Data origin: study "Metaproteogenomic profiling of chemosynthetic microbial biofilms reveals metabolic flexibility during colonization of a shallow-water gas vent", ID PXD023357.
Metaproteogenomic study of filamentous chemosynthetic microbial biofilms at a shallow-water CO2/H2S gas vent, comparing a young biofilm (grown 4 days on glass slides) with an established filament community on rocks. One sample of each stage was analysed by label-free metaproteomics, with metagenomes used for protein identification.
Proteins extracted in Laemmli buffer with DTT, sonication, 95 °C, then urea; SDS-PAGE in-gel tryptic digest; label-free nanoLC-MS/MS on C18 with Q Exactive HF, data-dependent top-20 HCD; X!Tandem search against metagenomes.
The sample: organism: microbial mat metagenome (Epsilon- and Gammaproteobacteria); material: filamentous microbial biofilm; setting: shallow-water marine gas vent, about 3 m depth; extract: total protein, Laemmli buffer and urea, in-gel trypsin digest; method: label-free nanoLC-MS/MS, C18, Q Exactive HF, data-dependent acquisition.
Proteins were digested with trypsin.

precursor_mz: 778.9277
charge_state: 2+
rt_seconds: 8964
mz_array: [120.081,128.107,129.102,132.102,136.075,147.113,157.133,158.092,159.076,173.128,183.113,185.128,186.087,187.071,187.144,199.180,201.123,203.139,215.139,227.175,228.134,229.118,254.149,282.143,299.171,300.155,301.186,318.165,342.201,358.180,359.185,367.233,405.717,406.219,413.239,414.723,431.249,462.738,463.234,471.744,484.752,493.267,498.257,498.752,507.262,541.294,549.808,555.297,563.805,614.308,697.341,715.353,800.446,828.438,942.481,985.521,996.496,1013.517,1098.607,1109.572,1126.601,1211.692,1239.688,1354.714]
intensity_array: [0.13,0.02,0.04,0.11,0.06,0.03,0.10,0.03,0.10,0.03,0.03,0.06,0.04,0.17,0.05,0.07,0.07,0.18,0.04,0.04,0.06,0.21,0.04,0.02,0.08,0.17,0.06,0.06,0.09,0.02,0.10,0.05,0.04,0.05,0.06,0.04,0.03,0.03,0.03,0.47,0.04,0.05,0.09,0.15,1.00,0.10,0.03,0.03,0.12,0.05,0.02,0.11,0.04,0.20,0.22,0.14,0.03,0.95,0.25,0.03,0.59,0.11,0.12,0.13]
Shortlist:
1. AMRPSATLNAIIDAI [near certain, 99%]
PTMs: none
Elemental formula: C67H117N19O21S
Theoretical neutral mass: 1555.8392 Da
Precursor error: +1.0 ppm
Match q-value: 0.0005
Observed mass: 1555.841 Da
Order not fixed by the main ion series: A1-R3, P4-A6
What each peak is: 132.102 [y1], 158.092 [internal NA-CO], 159.076 [internal SA], 185.128 [y2-H2O], 186.087 [internal NA], 187.071 [internal DA], 187.144 [internal TL-CO], 199.180 [internal II-CO], 201.123 [internal ID-CO], 203.139 [y2], 215.139 [internal TL], 227.175 [internal II], 228.134 [internal LN], 229.118 [internal ID], 299.171 [internal LNA], 300.155 [y3-H2O], 318.165 [y3], 342.201 [internal IID], 358.180 [b7++], 359.185 [b3], 405.717 [b8-H2O++], 413.239 [y4-H2O], 414.723 [b8++], 431.249 [y4], 462.738 [b9-H2O++], 463.234 [b9-NH3++], 471.744 [b9++], 498.257 [b10-H2O++], 498.752 [b10-NH3++], 507.262 [b10++], 555.297 [b11-NH3++], 563.805 [b11++], 614.308 [b6], 697.341 [b7-H2O], 715.353 [b7], 800.446 [a8], 828.438 [b8], 942.481 [b9], 985.521 [a10], 996.496 [b10-NH3], 1013.517 [b10], 1098.607 [a11], 1109.572 [b11-NH3], 1126.601 [b11], 1211.692 [a12], 1239.688 [b12], 1354.714 [b13]